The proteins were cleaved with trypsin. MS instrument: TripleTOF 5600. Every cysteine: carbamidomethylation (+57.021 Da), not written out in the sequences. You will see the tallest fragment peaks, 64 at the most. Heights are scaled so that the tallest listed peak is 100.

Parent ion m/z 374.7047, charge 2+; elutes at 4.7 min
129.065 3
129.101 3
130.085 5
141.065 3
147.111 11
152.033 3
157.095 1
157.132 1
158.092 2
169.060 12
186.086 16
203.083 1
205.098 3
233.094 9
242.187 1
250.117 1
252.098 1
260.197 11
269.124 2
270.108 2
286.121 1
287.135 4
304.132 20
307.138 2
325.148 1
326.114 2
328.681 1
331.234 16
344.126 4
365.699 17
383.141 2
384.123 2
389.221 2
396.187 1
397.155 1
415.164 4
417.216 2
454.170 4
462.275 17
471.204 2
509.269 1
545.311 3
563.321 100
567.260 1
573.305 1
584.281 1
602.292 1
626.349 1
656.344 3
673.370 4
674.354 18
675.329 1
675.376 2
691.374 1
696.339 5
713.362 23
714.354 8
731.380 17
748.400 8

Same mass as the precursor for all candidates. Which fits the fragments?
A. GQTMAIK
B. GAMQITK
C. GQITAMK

Option A.

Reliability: very strong, 99%
Fragment assignments: 147.111 -> y1, 260.197 -> y2, 331.234 -> y3, 462.275 -> y4, 563.321 -> y5, 691.374 -> y6, 186.086 -> b2, 287.135 -> b3, 602.292 -> b6, 129.101 -> y1-H2O, 130.085 -> y1-NH3, 242.187 -> y2-H2O, 545.311 -> y5-H2O, 673.370 -> y6-H2O, 674.354 -> y6-NH3, 169.060 -> b2-NH3, 269.124 -> b3-H2O, 270.108 -> b3-NH3, 471.204 -> b5-H2O, 584.281 -> b6-H2O, 158.092 -> a2, 365.699 -> precursor-H2O^2, 748.400 -> precursor, 203.083 -> internal-MA, 233.094 -> internal-TM, 286.121 -> internal-TMA-H2O, 304.132 -> internal-TMA, 417.216 -> internal-TMAI